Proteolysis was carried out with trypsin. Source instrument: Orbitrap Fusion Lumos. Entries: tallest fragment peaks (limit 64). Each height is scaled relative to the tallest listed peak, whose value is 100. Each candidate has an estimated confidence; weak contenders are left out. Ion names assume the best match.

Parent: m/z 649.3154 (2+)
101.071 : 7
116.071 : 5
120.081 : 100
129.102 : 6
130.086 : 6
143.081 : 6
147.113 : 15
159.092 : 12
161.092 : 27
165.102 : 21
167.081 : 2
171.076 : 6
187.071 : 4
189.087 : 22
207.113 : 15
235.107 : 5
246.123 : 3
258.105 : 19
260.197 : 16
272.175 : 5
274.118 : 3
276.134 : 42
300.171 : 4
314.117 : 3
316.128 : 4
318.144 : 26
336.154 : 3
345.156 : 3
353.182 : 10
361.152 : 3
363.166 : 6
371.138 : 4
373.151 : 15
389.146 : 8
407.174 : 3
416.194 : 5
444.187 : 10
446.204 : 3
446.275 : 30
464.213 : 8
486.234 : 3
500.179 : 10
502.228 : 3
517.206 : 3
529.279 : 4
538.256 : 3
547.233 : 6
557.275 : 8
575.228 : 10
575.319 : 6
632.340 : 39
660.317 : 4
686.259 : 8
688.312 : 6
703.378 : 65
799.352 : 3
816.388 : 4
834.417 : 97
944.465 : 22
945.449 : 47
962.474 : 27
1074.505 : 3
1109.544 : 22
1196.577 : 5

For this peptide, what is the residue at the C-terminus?
K, that is, lysine.

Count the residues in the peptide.
Number of residues: 11.

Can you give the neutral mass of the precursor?
Using (m/z − 1.00728) × 2, the mass is 1296.616 Da.

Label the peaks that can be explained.
immonium Q: 101.071
immonium F: 120.081
y1-H2O: 129.102
y1-NH3: 130.086
y1: 147.113
immonium W: 159.092
a2: 161.092
b2-H2O: 171.076
int(GE): 187.071
b2: 189.087
int(SF-CO): 207.113
int(SF): 235.107
y2: 260.197
int(WL-CO): 272.175
int(FQ): 276.134
int(WL): 300.171
int(EW): 316.128
b3-H2O: 318.144
b3: 336.154
int(SFQ-H2O): 345.156
int(SFQ): 363.166
int(GEW): 373.151
int(MAGE): 389.146
int(FQM): 407.174
int(AGEW): 444.187
b4-H2O: 446.204
y3: 446.275
b4: 464.213
int(GEWL): 486.234
y4: 575.319
y5: 632.340
y6: 703.378
y7: 834.417
y8-H2O: 944.465
y8-NH3: 945.449
y8: 962.474
y9: 1109.544
y10: 1196.577

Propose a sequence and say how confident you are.
TSFQMAGEWLK
Confidence: 99%